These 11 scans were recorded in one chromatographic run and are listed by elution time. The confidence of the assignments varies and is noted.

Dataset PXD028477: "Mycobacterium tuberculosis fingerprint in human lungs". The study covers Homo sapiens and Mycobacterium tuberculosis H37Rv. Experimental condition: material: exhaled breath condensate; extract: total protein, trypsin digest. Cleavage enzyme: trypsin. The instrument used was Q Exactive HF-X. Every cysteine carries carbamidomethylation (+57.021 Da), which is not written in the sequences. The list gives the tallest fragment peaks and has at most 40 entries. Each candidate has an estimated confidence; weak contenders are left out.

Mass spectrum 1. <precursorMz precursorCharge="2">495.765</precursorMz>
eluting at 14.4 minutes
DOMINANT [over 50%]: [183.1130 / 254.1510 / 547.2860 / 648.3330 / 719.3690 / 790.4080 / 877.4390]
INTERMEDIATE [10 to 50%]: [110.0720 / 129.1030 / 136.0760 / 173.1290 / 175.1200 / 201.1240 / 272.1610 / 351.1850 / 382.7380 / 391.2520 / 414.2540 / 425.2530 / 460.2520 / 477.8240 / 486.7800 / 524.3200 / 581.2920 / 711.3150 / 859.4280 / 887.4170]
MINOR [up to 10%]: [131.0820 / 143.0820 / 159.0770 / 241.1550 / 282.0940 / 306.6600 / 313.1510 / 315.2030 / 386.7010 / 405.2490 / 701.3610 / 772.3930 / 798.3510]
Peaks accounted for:
y1 +R 175.12
y4 +STP 460.25
y5 +S 547.29
y6 +T 648.33
y8 +AA 790.41
y9 +S 877.44
b2 +LS 201.12
b3 +A 272.16
y7-H2O 701.36
y7-H2O^2+ 351.19
y8-H2O 772.39
y8-H2O^2+ 386.70
y9-H2O 859.43
b2-H2O 183.11
b3-H2O 254.15
a2 173.13
int SA-CO 131.08
int AA 143.08
int SA 159.08
Candidates, best first:
1. LSAATSSTPR | 99%
Formula: C40H71N13O16 | Calculated mass: 989.5142 Da | Matched intensity: 64% | Taxon: Mycobacterium tuberculosis

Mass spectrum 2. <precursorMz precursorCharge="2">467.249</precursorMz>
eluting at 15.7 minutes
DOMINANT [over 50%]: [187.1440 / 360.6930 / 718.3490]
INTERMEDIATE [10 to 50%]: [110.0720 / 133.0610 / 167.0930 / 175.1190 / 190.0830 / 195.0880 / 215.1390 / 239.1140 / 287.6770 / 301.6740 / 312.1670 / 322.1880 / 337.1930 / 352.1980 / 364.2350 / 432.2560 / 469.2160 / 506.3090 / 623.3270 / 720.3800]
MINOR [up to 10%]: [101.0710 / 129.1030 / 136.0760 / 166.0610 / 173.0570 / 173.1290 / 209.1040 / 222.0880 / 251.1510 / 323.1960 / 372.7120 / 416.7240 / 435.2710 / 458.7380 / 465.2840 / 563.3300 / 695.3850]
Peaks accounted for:
y1 +N 133.06
y2 +G 190.08
y5 +HAA 469.22
y7 +LL 695.39
y8^2+ +H 416.72
b2 +TH 239.11
b3 +L 352.20
b4 +L 465.28
b5^2+ +H 301.67
b6^2+ +A 337.19
b7^2+ +A 372.71
y2-NH3 173.06
precursor-NH3^2+ 458.74
int LHA 322.19
int HLL 364.24
int LLHA 435.27
immonium H 110.07
Candidates, best first:
1. THLLHAAGN | 99%
Formula: C40H64N14O12 | Calculated mass: 932.4828 Da | Matched intensity: 37% | Taxon: Mycobacterium tuberculosis

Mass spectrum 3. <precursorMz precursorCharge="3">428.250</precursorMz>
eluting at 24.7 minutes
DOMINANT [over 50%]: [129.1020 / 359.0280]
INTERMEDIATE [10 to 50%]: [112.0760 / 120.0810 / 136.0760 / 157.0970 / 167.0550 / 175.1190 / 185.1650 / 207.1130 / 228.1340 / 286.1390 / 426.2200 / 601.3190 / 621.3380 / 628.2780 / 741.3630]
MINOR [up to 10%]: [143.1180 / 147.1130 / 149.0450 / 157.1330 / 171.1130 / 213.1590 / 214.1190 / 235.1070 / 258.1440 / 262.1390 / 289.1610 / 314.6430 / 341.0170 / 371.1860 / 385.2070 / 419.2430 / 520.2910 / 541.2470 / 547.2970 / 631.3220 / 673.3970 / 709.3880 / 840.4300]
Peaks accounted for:
y1 +K 147.11
y2 +D 262.14
y5 +PLE 601.32
b2 +AK[Formyl] 228.13
y1-H2O 129.10
Candidates, best first:
1. AK[Formyl]VNIKPLEDK | 25%
2. [Formyl]-AKVNIKPLEDK | 10%
3. something else | 65%
Localization is not certain.

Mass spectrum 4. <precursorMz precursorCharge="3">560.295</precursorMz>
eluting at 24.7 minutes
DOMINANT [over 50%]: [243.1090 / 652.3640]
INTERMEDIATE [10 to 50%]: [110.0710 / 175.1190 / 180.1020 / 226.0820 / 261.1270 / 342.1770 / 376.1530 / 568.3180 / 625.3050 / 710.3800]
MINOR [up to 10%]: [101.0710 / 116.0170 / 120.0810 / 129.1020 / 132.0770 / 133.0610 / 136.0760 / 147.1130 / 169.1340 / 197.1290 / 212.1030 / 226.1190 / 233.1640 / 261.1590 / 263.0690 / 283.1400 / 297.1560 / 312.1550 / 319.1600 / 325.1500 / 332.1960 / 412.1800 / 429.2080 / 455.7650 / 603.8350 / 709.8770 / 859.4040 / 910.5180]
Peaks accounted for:
y1 +R 175.12
y8 910.52
y8^2+ 455.77
y10^2+ +PQ 568.32
y11^2+ +A 603.84
y12^2+ +P 652.36
y13^2+ +D 709.88
b2 +LM[Oxidation] 261.13
b3 +D 376.15
b2-CH4SO 197.13
b3-CH4SO 312.16
int APQ 297.16
immonium Q 101.07
y13^2+ isotope 710.38
Candidates, best first:
1. LM[Oxidation]DPAPQPSQLRPGR | 90%
Formula: C71H119N23O22S | Calculated mass: 1677.8621 Da | Matched intensity: 44% | Taxon: Mycobacterium tuberculosis

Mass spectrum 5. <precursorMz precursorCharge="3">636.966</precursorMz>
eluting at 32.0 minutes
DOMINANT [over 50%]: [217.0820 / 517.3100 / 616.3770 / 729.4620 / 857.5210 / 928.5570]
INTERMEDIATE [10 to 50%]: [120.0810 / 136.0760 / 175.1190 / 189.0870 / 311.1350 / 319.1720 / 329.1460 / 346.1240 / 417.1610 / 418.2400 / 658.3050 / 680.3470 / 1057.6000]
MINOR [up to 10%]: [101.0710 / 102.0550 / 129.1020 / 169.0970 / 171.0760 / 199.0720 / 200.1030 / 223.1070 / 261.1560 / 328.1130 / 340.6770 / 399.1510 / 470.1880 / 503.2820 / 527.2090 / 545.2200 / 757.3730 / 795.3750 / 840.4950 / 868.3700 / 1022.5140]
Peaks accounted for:
y1 +R 175.12
y6 680.35
y6^2+ 340.68
y7 +D 795.38
b2 +PA 169.10
b9 868.37
immonium E 102.06
immonium F 120.08
Candidates, best first:
1. PATEPGAEDFVDPAAHER | 55%
2. something else | 45%

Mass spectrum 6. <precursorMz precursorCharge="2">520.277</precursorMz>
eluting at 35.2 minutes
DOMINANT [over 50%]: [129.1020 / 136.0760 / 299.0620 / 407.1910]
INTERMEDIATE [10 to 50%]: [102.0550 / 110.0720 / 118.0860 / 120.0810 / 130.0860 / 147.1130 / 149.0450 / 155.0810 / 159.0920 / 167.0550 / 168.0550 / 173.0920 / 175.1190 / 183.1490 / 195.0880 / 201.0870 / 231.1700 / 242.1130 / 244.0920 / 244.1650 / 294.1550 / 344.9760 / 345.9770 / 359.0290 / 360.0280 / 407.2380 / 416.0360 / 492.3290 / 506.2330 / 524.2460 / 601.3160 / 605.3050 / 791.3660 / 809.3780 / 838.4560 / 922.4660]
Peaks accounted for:
y1 +V 118.09
y2 +L 231.17
b5 524.25
b8 +VGE 809.38
b9 +L 922.47
b5-H2O 506.23
b6-H2O 605.31
b8-H2O 791.37
a1 102.06
int GVH 294.16
immonium H 110.07
Candidates, best first:
1. EGVHTVGELV | 70%
2. something else | 30%

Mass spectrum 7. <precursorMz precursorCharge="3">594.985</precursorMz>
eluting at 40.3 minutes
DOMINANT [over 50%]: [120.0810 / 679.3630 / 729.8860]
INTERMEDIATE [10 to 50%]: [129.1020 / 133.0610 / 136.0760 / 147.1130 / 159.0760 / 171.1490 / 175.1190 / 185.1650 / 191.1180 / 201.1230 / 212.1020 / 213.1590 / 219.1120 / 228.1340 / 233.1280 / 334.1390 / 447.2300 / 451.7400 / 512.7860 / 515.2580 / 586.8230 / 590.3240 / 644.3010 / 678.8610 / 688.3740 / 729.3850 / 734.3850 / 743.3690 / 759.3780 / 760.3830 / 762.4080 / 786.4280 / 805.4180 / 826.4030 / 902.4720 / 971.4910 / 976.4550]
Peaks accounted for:
y1 +R 175.12
y9^2+ 512.79
y12^2+ +GQ[Deamidated]F 679.36
y13^2+ +T 729.89
y14^2+ +L 786.43
b2 +NP 212.10
b7 759.38
immonium F 120.08
immonium Y 136.08
Candidates, best first:
1. NPLTGQ[Deamidated]FPAAYPRPPR | 45%
2. something else | 55%

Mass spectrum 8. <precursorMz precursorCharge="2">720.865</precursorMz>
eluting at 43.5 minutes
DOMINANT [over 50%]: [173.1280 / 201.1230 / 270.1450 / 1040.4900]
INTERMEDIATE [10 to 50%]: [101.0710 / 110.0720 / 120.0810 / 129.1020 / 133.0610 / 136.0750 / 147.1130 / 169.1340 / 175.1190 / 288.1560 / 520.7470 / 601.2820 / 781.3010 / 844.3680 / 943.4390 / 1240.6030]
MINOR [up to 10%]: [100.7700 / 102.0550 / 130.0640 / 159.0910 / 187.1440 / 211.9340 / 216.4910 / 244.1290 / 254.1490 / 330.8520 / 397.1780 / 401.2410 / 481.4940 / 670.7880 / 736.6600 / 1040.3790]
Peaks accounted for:
y1 +K 147.11
y5 601.28
y8 +GAD 844.37
y9 +V 943.44
y10 +P 1040.49
y10^2+ 520.75
y12 +SL 1240.60
b2 +TV 201.12
b3 +S 288.16
b4 +L 401.24
y1-H2O 129.10
b3-H2O 270.15
a2 173.13
int PVG 254.15
immonium E 102.06
Candidates, best first:
1. TVSLPVGADEDD[Dehydrated]IK | 35%
2. TVSLPVGADED[Dehydrated]DIK | 35%
3. TVSLPVGADE[Dehydrated]DDIK | 15%
4. TVSLPVGAD[Dehydrated]EDDIK | 5%
Localization is not certain.
Taxon: Mycobacterium tuberculosis

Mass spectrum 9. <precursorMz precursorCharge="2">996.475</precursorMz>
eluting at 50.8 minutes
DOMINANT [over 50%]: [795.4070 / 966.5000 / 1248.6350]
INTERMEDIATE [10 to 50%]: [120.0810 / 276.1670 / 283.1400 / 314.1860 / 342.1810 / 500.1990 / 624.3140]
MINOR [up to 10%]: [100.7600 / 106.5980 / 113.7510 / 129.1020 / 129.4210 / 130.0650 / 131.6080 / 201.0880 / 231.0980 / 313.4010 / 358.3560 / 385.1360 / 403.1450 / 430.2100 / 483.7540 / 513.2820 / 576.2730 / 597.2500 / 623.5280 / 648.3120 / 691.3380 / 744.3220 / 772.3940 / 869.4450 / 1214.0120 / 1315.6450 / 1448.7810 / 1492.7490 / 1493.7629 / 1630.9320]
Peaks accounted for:
y2 +TR 276.17
y5 +AND 576.27
y7 +PV 772.39
y8 +P 869.45
y9 +P 966.50
y9^2+ 483.75
y12 +PGQ 1248.64
y14 +PF 1492.75
y15^2+ +P 795.41
b2 +[Formyl]-TT 231.10
b4 +GD 403.15
b5 +P 500.20
b6 +P 597.25
b7 +F 744.32
b4-H2O 385.14
int PGQ 283.14
int PPF 342.18
int FPGQ 430.21
int PPFPGQ 624.31
immonium F 120.08
y14 isotope 1493.76
Candidates, best first:
1. [Formyl]-TTGDPPFPGQPPPVANDTR | 85%
2. something else | 15%
Formula: C87H130N24O30 | Calculated mass: 1990.9385 Da | Matched intensity: 78% | Taxon: Mycobacterium tuberculosis

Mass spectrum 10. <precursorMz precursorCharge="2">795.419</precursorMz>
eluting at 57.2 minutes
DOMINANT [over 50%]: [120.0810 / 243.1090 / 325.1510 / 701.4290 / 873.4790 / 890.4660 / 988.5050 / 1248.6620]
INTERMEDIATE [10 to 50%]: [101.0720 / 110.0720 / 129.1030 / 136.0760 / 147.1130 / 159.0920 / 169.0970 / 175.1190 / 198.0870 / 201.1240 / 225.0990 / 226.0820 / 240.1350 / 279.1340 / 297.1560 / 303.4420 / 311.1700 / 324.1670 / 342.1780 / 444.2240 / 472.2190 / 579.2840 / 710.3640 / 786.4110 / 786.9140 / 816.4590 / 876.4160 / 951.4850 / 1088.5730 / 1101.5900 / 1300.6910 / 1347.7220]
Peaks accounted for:
y1 +R 175.12
y6 701.43
y7 +N[Deamidated] 816.46
y8 +G 873.48
y9 +D 988.51
y10 +L 1101.59
y11 +F 1248.66
y12 +V 1347.72
b2 +QN 243.11
b3 +V 342.18
b2-H2O 225.10
b2-NH3 226.08
b3-H2O 324.17
b3-NH3 325.15
b4-NH3 472.22
a1 101.07
precursor-H2O^2+ 786.41
immonium F 120.08
precursor-H2O^2+ isotope 786.91
Candidates, best first:
1. QNVFLDGN[Deamidated]SNLVLR | 98%
Formula: C69H112N20O23 | Calculated mass: 1588.8209 Da | Matched intensity: 64% | Taxon: Mycobacterium tuberculosis

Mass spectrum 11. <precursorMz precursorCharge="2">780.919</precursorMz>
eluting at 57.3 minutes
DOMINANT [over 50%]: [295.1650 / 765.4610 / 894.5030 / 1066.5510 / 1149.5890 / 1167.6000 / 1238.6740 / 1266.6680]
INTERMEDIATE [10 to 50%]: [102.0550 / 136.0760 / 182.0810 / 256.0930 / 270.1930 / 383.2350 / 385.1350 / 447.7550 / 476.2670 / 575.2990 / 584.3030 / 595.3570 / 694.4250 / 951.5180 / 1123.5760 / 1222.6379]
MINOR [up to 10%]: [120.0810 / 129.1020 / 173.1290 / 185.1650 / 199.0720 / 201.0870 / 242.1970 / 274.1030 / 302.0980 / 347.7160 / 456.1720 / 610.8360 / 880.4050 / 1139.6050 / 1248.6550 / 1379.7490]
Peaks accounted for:
y1 +Y 182.08
y2 +I 295.17
b2 +RI 270.19
b5 +PLD 595.36
b6 +V 694.43
b7 +A 765.46
b7^2+ 383.24
b8 +E 894.50
b8^2+ 447.76
b9 +G 951.52
b9^2+ 476.27
b10 +D 1066.55
b11 +T 1167.60
b11^2+ 584.30
b12 +V 1266.67
b13 +I 1379.75
b11-H2O 1149.59
b11-H2O^2+ 575.30
b12-H2O 1248.66
a2 242.20
a11 1139.61
a12 1238.67
int AE 201.09
int GDT-H2O 256.09
int GDT 274.10
int EGD 302.10
immonium E 102.06
immonium Y 136.08
Candidates, best first:
1. RIPLDVAEGDTVIY | 99%
Formula: C70H113N17O23 | Calculated mass: 1559.8195 Da | Matched intensity: 90% | Taxon: Mycobacterium tuberculosis